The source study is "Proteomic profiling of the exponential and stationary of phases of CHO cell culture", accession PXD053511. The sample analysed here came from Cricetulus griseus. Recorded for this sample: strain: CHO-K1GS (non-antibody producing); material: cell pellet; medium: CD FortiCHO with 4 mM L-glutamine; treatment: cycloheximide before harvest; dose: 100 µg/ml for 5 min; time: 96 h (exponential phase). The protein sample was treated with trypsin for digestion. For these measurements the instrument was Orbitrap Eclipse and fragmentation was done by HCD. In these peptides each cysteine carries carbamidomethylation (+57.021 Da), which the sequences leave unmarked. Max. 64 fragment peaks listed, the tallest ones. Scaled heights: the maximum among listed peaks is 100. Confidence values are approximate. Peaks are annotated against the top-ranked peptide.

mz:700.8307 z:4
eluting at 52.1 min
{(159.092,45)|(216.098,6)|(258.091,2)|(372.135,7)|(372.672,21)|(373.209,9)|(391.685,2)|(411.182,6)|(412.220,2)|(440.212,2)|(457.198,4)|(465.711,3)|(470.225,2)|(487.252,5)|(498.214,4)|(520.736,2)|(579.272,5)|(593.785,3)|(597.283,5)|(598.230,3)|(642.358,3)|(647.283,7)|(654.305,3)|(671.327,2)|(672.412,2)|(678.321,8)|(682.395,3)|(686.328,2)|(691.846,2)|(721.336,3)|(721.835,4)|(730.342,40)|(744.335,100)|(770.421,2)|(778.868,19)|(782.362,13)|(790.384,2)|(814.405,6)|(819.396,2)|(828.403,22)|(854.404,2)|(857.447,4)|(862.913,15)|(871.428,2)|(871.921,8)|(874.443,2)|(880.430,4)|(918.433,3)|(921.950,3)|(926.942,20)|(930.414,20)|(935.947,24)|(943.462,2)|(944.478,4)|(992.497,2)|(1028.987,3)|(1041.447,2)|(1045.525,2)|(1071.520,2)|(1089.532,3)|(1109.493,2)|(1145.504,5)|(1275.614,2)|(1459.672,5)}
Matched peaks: imm. W = 159.09 | internal-SQ = 216.10 | internal-PC = 258.09 | internal-PCN = 372.14 | y6++ = 372.67 | y3 = 373.21 | b7++ = 391.69 | b3 = 411.18 | internal-PVSQ = 412.22 | b8++ = 440.21 | y7-NH3++ = 457.20 | y7++ = 465.71 | y4-NH3 = 470.23 | y4 = 487.25 | b4 = 498.21 | y8-H2O++ = 520.74 | b5-H2O = 579.27 | b5 = 597.28 | internal-PCNPE = 598.23 | y5 = 647.28 | b6 = 654.31 | b19+++ = 686.33 | b14-H2O++ = 721.34 | b14-NH3++ = 721.84 | b14++ = 730.34 | y6 = 744.34 | b15++ = 778.87 | b7 = 782.36 | b16-H2O++ = 819.40 | b16++ = 828.40 | b17-H2O++ = 862.91 | b17++ = 871.92 | b18-H2O++ = 926.94 | y7 = 930.41 | b18++ = 935.95 | b9 = 992.50 | b19++ = 1028.99 | y8-NH3 = 1041.45 | y9 = 1145.50 | b14 = 1459.67
Likeliest peptide: CLHSVGQPLTGHGDPVSQWPCNPEK
Chance of being right: 99%
Modifications: only the fixed ones | Molecular formula: C120H182N36O38S2 | Monoisotopic mass: 2799.2857 Da | Precursor error: +2.8 ppm | Matched intensity: 87% | Backbone bonds with an ion: 16 of 24 | Order not shown by the fragments: C1-H3, T10-D14, P23-K25
Looks chimeric with: KEAAWAITNATSGGTPEQIR (3+), giving y5 = 642.36 | b7 = 770.42 | y8 = 857.45 | y9 = 944.48 | y10 = 1045.53